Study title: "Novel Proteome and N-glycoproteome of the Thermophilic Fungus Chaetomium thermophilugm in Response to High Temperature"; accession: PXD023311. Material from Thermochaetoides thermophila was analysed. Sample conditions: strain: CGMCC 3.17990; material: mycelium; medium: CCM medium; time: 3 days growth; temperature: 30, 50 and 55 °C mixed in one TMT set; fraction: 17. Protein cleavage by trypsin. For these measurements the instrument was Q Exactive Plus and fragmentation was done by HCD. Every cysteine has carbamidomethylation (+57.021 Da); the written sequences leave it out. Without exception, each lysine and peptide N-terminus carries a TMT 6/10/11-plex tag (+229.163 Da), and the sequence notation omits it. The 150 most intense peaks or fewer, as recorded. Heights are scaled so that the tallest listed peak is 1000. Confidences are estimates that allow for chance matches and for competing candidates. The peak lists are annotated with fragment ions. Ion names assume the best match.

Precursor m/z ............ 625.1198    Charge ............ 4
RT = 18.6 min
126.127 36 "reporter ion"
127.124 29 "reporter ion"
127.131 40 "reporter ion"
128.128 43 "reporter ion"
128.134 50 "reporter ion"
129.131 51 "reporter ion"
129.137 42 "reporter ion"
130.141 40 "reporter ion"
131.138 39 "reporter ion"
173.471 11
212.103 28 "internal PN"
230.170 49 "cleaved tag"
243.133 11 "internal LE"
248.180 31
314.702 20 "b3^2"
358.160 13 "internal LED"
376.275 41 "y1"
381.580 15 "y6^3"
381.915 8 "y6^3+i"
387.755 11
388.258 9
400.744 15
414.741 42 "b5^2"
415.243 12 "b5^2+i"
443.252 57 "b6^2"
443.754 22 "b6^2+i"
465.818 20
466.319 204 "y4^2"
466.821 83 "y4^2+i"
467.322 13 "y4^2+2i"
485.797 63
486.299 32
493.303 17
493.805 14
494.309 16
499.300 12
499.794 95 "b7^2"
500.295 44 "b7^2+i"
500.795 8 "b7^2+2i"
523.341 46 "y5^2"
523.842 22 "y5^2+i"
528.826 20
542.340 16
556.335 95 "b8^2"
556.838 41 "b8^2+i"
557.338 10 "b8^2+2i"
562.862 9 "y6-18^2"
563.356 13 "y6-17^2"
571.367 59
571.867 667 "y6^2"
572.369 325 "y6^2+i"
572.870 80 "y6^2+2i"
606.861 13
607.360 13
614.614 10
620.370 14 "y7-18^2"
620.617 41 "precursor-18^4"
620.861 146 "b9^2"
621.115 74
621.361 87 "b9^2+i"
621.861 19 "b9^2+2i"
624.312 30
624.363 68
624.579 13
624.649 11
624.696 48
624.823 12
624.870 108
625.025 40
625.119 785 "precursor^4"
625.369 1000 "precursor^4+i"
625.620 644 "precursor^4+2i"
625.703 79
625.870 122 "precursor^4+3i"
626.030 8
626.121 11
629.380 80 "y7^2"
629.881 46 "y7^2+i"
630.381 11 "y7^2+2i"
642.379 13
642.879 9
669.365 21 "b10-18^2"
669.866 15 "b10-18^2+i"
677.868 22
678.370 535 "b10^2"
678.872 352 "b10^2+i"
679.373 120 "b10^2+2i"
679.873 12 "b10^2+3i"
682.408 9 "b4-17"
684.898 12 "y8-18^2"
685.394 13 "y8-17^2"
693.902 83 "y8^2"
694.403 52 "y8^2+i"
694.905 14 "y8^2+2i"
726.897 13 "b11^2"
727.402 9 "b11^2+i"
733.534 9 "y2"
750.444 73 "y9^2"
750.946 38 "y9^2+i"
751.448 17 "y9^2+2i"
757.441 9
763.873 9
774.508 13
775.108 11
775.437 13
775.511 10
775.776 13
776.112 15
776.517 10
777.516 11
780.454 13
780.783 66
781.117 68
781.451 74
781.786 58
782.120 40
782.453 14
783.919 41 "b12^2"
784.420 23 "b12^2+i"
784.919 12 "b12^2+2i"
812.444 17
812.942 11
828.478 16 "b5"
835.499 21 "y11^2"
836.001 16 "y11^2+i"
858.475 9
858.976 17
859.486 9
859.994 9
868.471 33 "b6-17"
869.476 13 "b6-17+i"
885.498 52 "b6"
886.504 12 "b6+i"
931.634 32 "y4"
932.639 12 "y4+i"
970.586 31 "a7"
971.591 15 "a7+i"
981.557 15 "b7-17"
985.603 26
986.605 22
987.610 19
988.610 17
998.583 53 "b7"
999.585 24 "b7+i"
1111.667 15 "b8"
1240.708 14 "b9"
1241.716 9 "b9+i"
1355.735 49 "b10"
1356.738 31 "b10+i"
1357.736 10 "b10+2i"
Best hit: RLEAEGILEDPNPTKK (confidence 0.99)
Modifications: only the fixed ones | Elemental formula: C102[13C]12H192N25[15N]3O33 | Theoretical neutral mass: 2496.4520 Da | Mass error: -0.8 ppm | Backbone bonds with an ion: 11 of 15 | Protein: DNA replication ATP-dependent helicase/nuclease DNA2 (CTHT_0042860, G0SAN0) | Neutral mass: 2496.450 Da